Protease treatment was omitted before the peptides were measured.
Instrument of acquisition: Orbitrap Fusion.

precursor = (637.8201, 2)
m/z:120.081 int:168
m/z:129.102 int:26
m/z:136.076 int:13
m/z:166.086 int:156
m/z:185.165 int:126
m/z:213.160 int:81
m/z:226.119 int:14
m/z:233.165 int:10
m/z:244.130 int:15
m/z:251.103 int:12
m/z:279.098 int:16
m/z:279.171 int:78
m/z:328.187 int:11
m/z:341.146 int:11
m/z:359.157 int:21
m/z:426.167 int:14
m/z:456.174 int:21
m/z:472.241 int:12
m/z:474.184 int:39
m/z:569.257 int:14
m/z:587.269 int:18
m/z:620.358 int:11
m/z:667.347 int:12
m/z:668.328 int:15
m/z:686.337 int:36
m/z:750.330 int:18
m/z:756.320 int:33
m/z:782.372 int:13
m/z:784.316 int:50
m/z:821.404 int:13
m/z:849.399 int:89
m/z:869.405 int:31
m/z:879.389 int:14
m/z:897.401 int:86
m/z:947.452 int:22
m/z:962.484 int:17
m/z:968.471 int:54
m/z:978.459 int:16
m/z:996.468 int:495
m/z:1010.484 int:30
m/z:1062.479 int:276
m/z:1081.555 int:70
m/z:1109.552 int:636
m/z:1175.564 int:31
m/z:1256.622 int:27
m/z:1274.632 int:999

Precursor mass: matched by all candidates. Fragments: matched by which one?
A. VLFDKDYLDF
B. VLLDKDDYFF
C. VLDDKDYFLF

(C)

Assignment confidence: 0.99
Identified fragments:
- 166.09: y1
- 279.17: y2
- 947.45: y7
- 1062.48: y8
- 1175.56: y9
- 213.16: b2
- 328.19: b3
- 686.34: b6
- 849.40: b7
- 996.47: b8
- 1109.55: b9
- 668.33: b6-H2O
- 978.46: b8-H2O
- 185.17: a2
- 821.40: a7
- 968.47: a8
- 1081.56: a9
- 1274.63: precursor
- 244.13: int(DK)
- 251.10: int(DY-CO)
- 279.10: int(DY)
- 359.16: int(DDK)
- 426.17: int(DYF)
- 472.24: int(LDDK)
- 474.18: int(DDKD)
- 120.08: F immonium
- 136.08: Y immonium